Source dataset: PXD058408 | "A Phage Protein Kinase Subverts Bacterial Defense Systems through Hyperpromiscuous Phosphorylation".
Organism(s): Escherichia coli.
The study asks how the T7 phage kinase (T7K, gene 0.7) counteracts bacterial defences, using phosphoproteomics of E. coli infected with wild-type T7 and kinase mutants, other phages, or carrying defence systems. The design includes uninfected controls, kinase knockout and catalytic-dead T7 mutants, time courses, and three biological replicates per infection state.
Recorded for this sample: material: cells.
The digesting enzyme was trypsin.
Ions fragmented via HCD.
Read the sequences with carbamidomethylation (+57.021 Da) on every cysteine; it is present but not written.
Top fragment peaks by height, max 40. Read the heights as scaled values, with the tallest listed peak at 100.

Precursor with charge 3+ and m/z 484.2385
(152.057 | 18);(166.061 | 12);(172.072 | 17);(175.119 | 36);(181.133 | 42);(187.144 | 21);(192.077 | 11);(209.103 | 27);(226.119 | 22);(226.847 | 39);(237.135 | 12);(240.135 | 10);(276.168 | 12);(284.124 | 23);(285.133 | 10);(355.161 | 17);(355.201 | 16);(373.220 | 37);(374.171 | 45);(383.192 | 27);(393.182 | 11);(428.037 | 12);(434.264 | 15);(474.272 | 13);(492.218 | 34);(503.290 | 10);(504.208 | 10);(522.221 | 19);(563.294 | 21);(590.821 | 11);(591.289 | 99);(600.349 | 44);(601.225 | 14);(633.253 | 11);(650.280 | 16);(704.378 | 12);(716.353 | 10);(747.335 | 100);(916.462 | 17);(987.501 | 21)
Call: AHPADVLPQEMDK
Est. probability: 0.99
Precursor mass error: +1.0 ppm | Explained intensity: 53% | Cleavages seen: 7 of 12 | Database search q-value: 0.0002 | From protein: Ribosomal protein uL16 3-hydroxylase (roxA, P27431) | Location: 237-249 | Protein's organism: Escherichia coli | Residues whose order the peaks leave open: A1-H2, P3-D5, M11-K13
Peak labels: 747.335 is y6, 591.289 is b6, 374.171 is y6^2, 492.218 is b5, 209.103 is b2, 383.192 is PADV internal, 284.124 is PAD internal, 226.119 is PQ internal, 563.294 is a6, 522.221 is y4, 355.161 is PQE internal, 650.280 is y5, 601.225 is PQEMD internal, 704.378 is b7, 633.253 is y5-17, 393.182 is y3, 504.208 is y4-18